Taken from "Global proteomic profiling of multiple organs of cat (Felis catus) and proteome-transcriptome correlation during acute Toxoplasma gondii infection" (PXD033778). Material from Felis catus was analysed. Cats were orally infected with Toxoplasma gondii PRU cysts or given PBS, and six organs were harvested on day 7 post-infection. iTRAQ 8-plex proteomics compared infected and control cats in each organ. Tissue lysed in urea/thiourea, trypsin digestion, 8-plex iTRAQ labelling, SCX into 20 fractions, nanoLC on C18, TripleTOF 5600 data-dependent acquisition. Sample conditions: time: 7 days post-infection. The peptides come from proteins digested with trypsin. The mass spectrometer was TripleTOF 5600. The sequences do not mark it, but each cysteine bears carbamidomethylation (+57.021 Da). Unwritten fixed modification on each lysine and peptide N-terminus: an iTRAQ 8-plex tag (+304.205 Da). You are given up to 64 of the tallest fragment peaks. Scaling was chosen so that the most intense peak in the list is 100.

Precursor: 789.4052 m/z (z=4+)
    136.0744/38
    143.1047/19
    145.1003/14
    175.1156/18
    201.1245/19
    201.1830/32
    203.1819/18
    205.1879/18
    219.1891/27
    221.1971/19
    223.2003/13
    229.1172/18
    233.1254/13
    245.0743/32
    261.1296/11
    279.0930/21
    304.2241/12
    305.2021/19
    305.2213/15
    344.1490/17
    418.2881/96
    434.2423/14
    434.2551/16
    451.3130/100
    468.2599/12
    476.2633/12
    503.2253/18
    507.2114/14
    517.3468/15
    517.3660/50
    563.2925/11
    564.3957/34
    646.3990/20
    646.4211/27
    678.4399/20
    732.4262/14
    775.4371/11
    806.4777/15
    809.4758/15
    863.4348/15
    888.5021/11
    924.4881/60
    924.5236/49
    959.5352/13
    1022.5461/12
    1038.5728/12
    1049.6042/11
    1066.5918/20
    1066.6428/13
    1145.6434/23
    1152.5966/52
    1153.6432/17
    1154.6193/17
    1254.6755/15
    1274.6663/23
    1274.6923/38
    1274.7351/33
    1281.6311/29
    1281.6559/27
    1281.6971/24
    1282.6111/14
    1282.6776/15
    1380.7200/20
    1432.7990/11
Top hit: LVEYDIDEVVYDEDSPYQNIK
Certainty: 0.99
Modifications: only the fixed ones
Chemical formula: C128[13C]14H216N30[15N]2O48
Backbone bonds with an ion: 13 of 20
Protein: PABS domain-containing protein (SMS, A0ABI7VXD0)
Position in protein: 241-261
Organism: Felis catus
Neutral mass: 3153.592 Da
Residues whose order the peaks leave open: I6-D7, V10-D14, P16-Q18
Ion assignments:
imm(Y)	136.07
b1+	418.29
y1+	451.31
b2+	517.37
y2+	564.40
b3+	646.40
y3+	678.44
b4+	809.48
b5+	924.49
y6-NH3+	1049.60
y6+	1066.59
b7+	1152.60
y7+	1153.64
b8+	1281.66
b9+	1380.72